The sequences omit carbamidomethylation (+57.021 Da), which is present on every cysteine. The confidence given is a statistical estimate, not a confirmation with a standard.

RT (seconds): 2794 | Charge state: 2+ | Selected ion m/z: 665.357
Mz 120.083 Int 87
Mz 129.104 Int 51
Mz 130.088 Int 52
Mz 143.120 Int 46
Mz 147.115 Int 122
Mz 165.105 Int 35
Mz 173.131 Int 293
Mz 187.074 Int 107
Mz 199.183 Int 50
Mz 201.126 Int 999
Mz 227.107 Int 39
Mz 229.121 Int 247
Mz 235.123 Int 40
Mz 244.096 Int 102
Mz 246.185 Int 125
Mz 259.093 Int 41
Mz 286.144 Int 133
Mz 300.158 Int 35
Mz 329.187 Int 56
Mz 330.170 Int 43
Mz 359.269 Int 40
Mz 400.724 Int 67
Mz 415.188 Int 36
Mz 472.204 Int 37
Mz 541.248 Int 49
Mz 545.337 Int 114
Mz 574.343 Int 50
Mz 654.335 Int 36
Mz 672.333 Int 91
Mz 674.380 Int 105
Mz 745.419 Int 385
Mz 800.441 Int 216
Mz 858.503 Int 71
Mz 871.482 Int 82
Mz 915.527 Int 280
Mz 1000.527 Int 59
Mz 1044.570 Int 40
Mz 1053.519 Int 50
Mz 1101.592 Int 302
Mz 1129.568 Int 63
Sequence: DIGEGIAEGEIVK (confident, 99%)
Mods: none | Elemental formula: C57H96N14O22 | Intensity explained: 69% | Bond coverage: 10 of 12 | Observed mass: 1328.699 Da | Termini: one end was not made by the enzyme | Order not fixed by the main ion series: D1-I2, G9-E10
Fragment ions: 201.126 -> a2, 745.419 -> y7, 1101.592 -> y11, 915.527 -> y9, 229.121 -> b2, 286.144 -> b3, 246.185 -> y2, 147.115 -> y1, 545.337 -> y5, 187.074 -> int. GE, 674.380 -> y6, 244.096 -> int. GEG, 858.503 -> y8, 130.088 -> y1-NH3, 129.104 -> y1-H2O, 359.269 -> y3, 1044.570 -> y10, 415.188 -> b4, 300.158 -> int. IGE

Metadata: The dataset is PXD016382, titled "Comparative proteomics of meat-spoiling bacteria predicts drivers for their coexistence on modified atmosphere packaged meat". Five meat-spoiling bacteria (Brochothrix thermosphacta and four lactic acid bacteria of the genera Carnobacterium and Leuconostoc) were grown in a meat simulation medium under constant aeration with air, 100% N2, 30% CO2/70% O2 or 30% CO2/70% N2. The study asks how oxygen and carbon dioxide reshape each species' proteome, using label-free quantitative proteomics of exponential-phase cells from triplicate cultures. Conditions of this sample: material: bacterial cells; medium: meat simulation medium; time: exponential growth phase. Enzyme used for proteolysis: trypsin. Acquisition details: instrument Q Exactive HF-X, fragmentation HCD.